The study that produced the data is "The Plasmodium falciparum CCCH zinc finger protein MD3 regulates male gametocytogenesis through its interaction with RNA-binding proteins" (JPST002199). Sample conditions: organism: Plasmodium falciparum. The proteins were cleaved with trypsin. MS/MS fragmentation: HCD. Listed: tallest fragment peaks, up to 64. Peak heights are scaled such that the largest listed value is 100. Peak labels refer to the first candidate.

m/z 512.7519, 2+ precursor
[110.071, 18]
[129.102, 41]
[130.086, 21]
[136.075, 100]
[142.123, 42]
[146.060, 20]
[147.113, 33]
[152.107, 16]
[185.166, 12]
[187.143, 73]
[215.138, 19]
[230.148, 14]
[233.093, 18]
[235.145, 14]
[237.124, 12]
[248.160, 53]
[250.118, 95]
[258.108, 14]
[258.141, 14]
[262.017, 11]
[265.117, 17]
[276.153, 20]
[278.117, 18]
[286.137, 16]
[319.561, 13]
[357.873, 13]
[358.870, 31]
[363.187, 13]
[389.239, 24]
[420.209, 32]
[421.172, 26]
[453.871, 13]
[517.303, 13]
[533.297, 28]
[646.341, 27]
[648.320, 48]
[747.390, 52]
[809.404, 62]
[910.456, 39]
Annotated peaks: y1 147.113; y2 248.160; y3 363.187; y4 420.209; y5 533.297; y6 648.320; y7 747.390; y8 910.456; b2 278.117; y1-H2O 129.102; y1-NH3 130.086; y2-H2O 230.148; a2 250.118; Y immonium 136.075
Peptide candidates:
* NYVDIGDTK	99%
Mods: none | Chemical formula: C44H69N11O17 | Mass error: +1.9 ppm | Intensity explained: 51% | Residues whose order the peaks leave open: none